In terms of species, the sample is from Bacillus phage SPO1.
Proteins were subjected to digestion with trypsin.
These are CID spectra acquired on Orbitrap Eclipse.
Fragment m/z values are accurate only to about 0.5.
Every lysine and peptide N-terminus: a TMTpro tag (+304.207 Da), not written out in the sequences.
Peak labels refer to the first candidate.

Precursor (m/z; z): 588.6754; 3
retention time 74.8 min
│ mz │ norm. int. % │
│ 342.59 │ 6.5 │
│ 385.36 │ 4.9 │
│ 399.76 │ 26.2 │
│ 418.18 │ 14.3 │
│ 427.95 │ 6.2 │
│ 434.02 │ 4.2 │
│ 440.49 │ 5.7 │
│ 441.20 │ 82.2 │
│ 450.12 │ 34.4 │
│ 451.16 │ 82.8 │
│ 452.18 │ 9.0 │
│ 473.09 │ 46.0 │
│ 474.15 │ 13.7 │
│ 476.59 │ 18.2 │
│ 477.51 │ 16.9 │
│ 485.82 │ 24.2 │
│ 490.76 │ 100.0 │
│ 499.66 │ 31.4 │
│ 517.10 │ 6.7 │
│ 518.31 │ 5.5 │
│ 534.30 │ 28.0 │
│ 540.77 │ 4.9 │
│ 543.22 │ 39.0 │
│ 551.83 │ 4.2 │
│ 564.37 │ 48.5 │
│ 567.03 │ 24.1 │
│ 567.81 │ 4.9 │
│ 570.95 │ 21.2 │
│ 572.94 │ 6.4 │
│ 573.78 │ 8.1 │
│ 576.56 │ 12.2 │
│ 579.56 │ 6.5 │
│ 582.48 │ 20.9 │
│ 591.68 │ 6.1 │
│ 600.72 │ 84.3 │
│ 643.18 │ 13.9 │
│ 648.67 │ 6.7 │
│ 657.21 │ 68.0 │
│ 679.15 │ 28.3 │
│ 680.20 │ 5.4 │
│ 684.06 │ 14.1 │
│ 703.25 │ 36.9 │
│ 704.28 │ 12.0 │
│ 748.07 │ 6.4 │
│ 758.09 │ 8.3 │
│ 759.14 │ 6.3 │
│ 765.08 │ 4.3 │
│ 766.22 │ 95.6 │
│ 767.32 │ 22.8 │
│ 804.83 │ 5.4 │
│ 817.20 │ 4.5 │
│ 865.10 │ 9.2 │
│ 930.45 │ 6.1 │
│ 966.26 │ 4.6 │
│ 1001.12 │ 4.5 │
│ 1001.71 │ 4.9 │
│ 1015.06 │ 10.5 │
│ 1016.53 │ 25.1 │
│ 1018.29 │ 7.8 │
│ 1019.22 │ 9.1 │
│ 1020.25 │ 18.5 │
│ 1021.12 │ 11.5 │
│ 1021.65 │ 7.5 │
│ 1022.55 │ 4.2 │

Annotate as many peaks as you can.
451.16 y1 +K, 564.37 y2 +L, 679.15 y3 +D, 766.22 y4 +S, 966.26 y6 +TV, 540.77 y7++ +N, 434.02 b1 +E, 570.95 b2 +H, 684.06 b3 +I, 342.59 b3++, 399.76 b4++ +N, 450.12 b5++ +T, 499.66 b6++ +V, 600.72 b8++ +SD, 657.21 b9++ +L, 441.20 b5-H2O++, 490.76 b6-H2O++, 534.30 b7-H2O++, 543.22 b7++ or a2, 582.48 precursor-H2O+++, 452.18 y1 iso1, 680.20 y3 iso1, 767.32 y4 iso1

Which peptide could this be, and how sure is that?
EHINTVSDLK
Match probability: 99%

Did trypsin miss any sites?
None were missed.

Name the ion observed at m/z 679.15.
The ion at m/z 679.15 is y3, corresponding to the last 3 residues (DLK), charge 1+.

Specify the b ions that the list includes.
b1, b2, b3, b4, b5, b6, b8 and b9.

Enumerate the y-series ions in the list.
y1, y2, y3, y4, y6 and y7.